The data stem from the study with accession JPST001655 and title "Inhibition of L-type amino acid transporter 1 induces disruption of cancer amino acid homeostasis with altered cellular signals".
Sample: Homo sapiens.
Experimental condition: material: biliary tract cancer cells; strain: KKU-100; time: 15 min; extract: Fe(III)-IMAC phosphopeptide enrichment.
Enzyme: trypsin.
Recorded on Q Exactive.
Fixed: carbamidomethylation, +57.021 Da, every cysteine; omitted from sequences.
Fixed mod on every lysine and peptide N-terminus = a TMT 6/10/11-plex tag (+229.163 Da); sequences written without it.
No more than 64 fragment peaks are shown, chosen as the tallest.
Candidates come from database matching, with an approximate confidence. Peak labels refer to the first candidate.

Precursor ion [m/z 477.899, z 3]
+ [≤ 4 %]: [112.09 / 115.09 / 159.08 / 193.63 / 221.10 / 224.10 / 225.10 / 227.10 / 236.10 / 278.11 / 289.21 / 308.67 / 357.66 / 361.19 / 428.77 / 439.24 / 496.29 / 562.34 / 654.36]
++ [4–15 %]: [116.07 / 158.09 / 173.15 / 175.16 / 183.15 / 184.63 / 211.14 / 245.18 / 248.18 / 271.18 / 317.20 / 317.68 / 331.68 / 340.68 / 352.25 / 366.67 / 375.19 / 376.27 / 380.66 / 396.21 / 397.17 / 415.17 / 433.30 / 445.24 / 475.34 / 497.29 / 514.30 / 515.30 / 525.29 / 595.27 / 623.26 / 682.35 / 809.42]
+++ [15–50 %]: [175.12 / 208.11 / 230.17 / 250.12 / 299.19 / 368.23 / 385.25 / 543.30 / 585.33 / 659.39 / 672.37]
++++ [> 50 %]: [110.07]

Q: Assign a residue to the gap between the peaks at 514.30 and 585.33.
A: Subtraction gives 71.03, which matches the residue mass of alanine (A) (71.04).

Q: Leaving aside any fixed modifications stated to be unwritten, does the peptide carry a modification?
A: Yep: phosphorylation on S1.

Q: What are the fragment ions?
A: y1 +R (175.12) | y3 +PI (385.25) | y4 +E (514.30) | y5 +A (585.33) | y6 +S (672.37) | y7 +H (809.42) | b1 +S[Phospho] (397.17) | b3 +PE (623.26) | b4++ +H (380.66) | y1-NH3 (158.09) | y2-NH3 (271.18) | y3-NH3 (368.23) | y4-H2O (496.29) | y6-H2O (654.36) | y7-H2O++ (396.21) | b3-H3PO4 (525.29) | b4-H3PO4++ (331.68) | b5-H3PO4++ (375.19) | b5-H2O++ (415.17) | a3 (595.27) | parent-H3PO4+++ (445.24) | SA internal (159.08) | PI-CO internal (183.15) | PI internal (211.14) | HS internal (225.10) | PE internal (227.10) | immonium H (110.07) | immonium R-NH3 (112.09) | tag ion (230.17)

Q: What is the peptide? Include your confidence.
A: S[Phospho]PEHSAEPIR (prob. 99%)

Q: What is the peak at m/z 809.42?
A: Peak at m/z 809.42, assigned y7: the last 7 residues (HSAEPIR), charge 1+.